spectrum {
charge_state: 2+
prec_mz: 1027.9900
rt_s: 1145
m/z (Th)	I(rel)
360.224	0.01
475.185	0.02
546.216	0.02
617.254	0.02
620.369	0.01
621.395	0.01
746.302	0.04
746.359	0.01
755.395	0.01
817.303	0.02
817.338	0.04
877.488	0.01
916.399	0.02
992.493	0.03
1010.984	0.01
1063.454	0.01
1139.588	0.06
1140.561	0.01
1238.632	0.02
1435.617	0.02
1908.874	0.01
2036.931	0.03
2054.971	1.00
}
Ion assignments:
360.22 y3+
620.37 y5+
877.49 y7+
992.49 y8+
1139.59 y9+
1238.63 y10+
755.40 y13++
546.22 b5+
617.25 b6+
746.30 b7+
817.34 b8+
916.40 b9+
1063.45 b10+
1435.62 b13+
1908.87 b17+
2054.97 prec+
475.19 int PDFD
Best candidate: APDFDAEAVFDQEFINVK [secure]
Modified residues: none; Theoretical neutral mass: 2053.9633 Da; Precursor error: +1.1 ppm; Explained intensity: 94%; Cleavages seen: 10 of 17; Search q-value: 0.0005; Protein match: 2-Cys peroxiredoxin BAS1, chloroplastic (BAS1, Q6ER94); Species: Oryza sativa

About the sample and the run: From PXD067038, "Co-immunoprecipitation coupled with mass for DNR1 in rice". Organism of origin: Oryza sativa. Anti-Flag co-immunoprecipitation from ZH11/pAct::DNR1-Flag rice extract, 3xFlag peptide elution, SDS-PAGE, in-gel trypsin digestion; nanoLC (UltiMate 3000) Q-Exactive HF-X DDA, Mascot search. Sample conditions: strain: Zhonghua 11; genotype: pAct::DNR1-Flag transgenic; treatment: anti-Flag co-immunoprecipitation of DNR1-Flag; extract: anti-Flag immunoprecipitate, gel band. Proteins were subjected to digestion with trypsin. Fragmentation = CID.